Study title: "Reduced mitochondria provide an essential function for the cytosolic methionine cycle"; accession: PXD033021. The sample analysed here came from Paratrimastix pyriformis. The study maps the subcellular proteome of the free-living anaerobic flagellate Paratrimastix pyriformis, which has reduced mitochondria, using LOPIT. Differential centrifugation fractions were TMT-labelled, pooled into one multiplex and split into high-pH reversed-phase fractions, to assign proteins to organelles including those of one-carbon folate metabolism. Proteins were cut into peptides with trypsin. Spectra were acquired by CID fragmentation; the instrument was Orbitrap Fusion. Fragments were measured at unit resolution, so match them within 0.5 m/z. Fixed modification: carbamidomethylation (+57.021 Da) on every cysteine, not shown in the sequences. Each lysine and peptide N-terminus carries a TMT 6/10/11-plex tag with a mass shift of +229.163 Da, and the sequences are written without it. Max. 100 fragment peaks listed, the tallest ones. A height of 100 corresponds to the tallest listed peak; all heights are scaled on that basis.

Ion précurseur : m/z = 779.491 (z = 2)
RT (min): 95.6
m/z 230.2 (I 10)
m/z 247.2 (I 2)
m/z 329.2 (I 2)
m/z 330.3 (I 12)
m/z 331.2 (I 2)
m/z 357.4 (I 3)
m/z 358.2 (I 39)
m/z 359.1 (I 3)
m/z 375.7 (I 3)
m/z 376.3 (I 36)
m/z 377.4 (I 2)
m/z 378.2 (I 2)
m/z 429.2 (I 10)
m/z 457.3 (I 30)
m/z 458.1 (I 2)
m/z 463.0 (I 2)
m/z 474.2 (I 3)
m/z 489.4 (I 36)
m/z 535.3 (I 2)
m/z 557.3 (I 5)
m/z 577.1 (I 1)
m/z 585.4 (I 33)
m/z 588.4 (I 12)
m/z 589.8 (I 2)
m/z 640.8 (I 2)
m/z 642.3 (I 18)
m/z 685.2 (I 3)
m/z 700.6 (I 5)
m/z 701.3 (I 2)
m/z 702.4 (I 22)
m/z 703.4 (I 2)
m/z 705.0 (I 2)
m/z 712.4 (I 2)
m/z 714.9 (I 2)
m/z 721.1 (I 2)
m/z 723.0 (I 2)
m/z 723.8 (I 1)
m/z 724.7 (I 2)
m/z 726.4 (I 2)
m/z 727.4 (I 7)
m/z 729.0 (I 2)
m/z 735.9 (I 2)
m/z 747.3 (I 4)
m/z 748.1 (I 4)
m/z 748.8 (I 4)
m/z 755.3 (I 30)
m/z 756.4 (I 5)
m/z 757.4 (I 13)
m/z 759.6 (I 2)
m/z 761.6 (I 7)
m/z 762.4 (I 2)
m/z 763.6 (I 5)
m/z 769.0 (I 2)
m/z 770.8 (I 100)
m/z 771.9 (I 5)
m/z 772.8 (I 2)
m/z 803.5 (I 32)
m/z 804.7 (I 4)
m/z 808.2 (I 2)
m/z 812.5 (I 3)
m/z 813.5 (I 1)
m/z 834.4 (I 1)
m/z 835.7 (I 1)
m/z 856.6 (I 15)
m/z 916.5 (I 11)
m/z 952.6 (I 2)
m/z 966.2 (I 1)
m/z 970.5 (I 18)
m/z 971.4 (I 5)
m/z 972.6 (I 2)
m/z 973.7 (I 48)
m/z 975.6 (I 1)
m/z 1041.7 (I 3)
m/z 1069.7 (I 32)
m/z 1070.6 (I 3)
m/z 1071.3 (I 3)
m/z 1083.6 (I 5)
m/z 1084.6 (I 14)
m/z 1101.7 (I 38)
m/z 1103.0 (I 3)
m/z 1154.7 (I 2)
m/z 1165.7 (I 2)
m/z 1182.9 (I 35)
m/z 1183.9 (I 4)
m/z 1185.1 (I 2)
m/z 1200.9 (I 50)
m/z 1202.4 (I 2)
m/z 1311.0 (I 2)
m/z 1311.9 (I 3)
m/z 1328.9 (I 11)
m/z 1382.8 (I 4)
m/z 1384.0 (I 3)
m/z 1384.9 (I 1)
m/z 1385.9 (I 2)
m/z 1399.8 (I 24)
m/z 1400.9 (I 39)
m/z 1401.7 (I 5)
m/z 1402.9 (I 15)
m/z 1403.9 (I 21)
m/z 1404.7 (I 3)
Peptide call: QVQGLTNVLK
Confidence: 0.99
Could also be: none close
Molecular formula: C64[13C]8H126N16[15N]2O19; Theoretical neutral mass: 1556.9656 Da; Explained intensity: 71%; Cleavages seen: 9 of 9; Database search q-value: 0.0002; Protein: Uncharacterized protein (PAPYR_8745, A0ABQ8UCP0); Neutral mass: 1556.967 Da
Fragment annotation: 330.3 (a1) | 358.2 (b1) | 359.1 (b1 iso1) | 376.3 (y1) | 377.4 (y1 iso1) | 429.2 (a2) | 457.3 (b2) | 458.1 (b2 iso1) | 489.4 (y2) | 557.3 (a3) | 585.4 (b3) | 588.4 (y3) | 642.3 (b4) | 702.4 (y4) | 703.4 (y4 iso1) | 755.3 (b5) | 756.4 (b5 iso1) | 770.8 (precursor-H2O(2+)) | 803.5 (y5) | 856.6 (b6) | 916.5 (y6) | 970.5 (b7) | 971.4 (b7 iso1) | 973.7 (y7) | 1041.7 (a8) | 1069.7 (b8) | 1070.6 (b8 iso1) | 1083.6 (y8-H2O) | 1084.6 (y8-NH3) | 1101.7 (y8) | 1154.7 (a9) | 1165.7 (b9-NH3) | 1182.9 (b9) | 1200.9 (y9)